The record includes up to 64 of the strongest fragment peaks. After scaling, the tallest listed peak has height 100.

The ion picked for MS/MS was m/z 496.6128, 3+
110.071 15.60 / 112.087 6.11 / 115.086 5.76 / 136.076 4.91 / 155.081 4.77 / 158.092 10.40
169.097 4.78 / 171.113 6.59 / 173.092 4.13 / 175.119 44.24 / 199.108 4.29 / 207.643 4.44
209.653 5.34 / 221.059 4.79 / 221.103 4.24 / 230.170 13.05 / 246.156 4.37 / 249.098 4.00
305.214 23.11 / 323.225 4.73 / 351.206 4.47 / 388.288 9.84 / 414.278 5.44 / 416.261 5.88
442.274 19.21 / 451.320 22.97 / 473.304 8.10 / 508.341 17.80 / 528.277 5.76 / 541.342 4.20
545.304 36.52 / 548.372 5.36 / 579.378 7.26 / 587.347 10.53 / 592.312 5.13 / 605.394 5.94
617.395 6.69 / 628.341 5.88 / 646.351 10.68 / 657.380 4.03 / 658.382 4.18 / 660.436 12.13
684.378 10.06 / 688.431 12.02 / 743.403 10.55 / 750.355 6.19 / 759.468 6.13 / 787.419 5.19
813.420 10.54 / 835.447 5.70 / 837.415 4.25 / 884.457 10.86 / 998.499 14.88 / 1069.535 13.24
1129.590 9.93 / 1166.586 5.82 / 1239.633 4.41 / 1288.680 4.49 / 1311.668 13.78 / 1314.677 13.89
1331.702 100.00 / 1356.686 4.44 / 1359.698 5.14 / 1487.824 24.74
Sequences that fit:
  [+304.2071]-PANAERPTTAR	near certain, 99%
Formula: C56[13C]7H107N19[15N]2O20
Theoretical neutral mass: 1486.8177 Da
Mass error: -0.7 ppm
Intensity explained: 36%
Bonds covered: 7 of 10
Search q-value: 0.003
Protein match: U3 small nucleolar RNA-associated protein 18 homolog (Utp18, Q5SSI6)
Position in protein: 239-249
Observed mass: 1486.817 Da
Residues the ladder does not order: P1-A2, P7-T9
Labelled peaks: 175.12 = y1; 246.16 = y2; 545.30 = y5; 351.21 = y6++; 473.30 = b2; 587.35 = b3; 658.38 = b4; 787.42 = b5; 158.09 = y1-NH3; 528.28 = y5-NH3; 684.38 = y6-NH3; 813.42 = y7-NH3; 884.46 = y8-NH3; 998.50 = y9-NH3; 1069.54 = y10-NH3; 1487.82 = precursor; 112.09 = R-NH3 immonium; 305.21 = whole tag

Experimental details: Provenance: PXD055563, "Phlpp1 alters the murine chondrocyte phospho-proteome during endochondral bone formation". Sample organism: Mus musculus. The sample: material: chondrocytes; extract: total protein (unenriched); fraction: 06. Cleaved with trypsin. Acquisition instrument: Orbitrap Fusion Lumos.